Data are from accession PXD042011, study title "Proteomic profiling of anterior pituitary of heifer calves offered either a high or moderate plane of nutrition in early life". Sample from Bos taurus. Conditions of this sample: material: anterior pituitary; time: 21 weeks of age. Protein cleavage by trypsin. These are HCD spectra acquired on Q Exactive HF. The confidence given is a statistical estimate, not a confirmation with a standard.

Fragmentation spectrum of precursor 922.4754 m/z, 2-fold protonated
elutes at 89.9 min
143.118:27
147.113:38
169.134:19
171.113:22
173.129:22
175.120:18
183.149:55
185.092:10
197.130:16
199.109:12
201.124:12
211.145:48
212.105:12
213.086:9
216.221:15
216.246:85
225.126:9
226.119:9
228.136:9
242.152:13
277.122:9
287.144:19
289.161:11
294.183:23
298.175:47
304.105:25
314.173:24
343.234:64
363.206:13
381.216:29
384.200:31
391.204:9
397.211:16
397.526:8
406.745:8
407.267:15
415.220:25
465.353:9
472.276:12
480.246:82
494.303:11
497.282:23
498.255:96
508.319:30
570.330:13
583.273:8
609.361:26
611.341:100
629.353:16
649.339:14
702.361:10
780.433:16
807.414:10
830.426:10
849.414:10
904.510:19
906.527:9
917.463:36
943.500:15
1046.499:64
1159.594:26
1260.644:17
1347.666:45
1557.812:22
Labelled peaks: 147.113 is y(1), 287.144 is b(2), 298.175 is internal-PLS, 343.234 is y(3), 384.200 is b(3), 472.276 is y(4), 497.282 is b(4), 702.361 is y(6), 780.433 is b(7)-H2O, 830.426 is y(7), 917.463 is y(8), 1046.499 is y(9), 1159.594 is y(10), 1260.644 is y(11), 1347.666 is y(12), 1557.812 is y(14)
Call: (ac)-MLPLSTIESQETEPVK 99%
Modifications: acetylation on the N-terminus
Molecular formula: C80H134N18O29S
Calculated mass: 1842.9285 Da
Error: +4.2 ppm
Share of listed intensity explained: 30%
Backbone bonds with an ion: 12 of 15
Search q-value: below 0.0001
Precursor neutral mass: 1842.936 Da